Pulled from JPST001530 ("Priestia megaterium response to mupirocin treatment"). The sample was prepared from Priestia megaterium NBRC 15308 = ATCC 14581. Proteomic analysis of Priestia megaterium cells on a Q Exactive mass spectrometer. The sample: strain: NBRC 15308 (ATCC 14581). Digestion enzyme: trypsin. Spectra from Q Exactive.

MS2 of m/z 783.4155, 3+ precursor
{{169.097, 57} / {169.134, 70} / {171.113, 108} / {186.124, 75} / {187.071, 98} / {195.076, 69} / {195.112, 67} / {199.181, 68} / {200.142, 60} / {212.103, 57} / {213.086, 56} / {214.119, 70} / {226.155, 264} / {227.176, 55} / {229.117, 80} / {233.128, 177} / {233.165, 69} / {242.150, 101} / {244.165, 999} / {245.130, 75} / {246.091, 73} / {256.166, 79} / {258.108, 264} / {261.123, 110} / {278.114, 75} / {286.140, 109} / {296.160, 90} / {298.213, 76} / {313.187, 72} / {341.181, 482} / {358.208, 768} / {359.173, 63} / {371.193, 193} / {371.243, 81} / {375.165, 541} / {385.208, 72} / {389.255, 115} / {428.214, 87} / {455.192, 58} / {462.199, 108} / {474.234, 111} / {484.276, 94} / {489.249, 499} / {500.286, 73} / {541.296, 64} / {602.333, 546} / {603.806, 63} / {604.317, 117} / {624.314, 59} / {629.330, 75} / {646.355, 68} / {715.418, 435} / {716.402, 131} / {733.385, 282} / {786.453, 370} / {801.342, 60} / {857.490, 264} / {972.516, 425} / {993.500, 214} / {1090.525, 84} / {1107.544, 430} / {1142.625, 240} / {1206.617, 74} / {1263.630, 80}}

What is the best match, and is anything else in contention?
  KFIQESPYNVGLDAAILMNPK | confident, 99%

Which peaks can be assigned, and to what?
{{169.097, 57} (n/a) / {169.134, 70} (n/a) / {171.113, 108} (internal GL) / {186.124, 75} (b3-H2O++) / {187.071, 98} (internal DA) / {195.076, 69} (n/a) / {195.112, 67} (n/a) / {199.181, 68} (internal IL-CO) / {200.142, 60} (n/a) / {212.103, 57} (internal NP) / {213.086, 56} (n/a) / {214.119, 70} (internal NV) / {226.155, 264} (y2-H2O+) / {227.176, 55} (internal IL) / {229.117, 80} (internal LD) / {233.128, 177} (internal PY-CO) / {233.165, 69} (n/a) / {242.150, 101} (internal IQ) / {244.165, 999} (y2+) / {245.130, 75} (y4++) / {246.091, 73} (internal MN) / {256.166, 79} (internal AAI) / {258.108, 264} (internal QE) / {261.123, 110} (internal PY) / {278.114, 75} (internal YN) / {286.140, 109} (internal GLD) / {296.160, 90} (n/a) / {298.213, 76} (internal AIL) / {313.187, 72} (n/a) / {341.181, 482} (y3-NH3+) / {358.208, 768} (y3+) / {359.173, 63} (internal LMN) / {371.193, 193} (internal IQE) / {371.243, 81} (b3-H2O+) / {375.165, 541} (internal PYN) / {385.208, 72} (internal VGLD) / {389.255, 115} (b3+) / {428.214, 87} (n/a) / {455.192, 58} (n/a) / {462.199, 108} (internal SPYN) / {474.234, 111} (internal PYNV) / {484.276, 94} (n/a) / {489.249, 499} (y4+) / {500.286, 73} (b4-NH3+) / {541.296, 64} (n/a) / {602.333, 546} (y5+) / {603.806, 63} (b10++) / {604.317, 117} (n/a) / {624.314, 59} (n/a) / {629.330, 75} (b5-NH3+) / {646.355, 68} (b5+) / {715.418, 435} (y6+) / {716.402, 131} (n/a) / {733.385, 282} (b6+) / {786.453, 370} (y7+) / {801.342, 60} (n/a) / {857.490, 264} (y8+) / {972.516, 425} (y9+) / {993.500, 214} (b8+) / {1090.525, 84} (b9-NH3+) / {1107.544, 430} (b9+) / {1142.625, 240} (y11+) / {1206.617, 74} (b10+) / {1263.630, 80} (b11+)}

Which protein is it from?
Glycine--tRNA ligase (glyS, A0A0B6AN91), residues 52 to 72.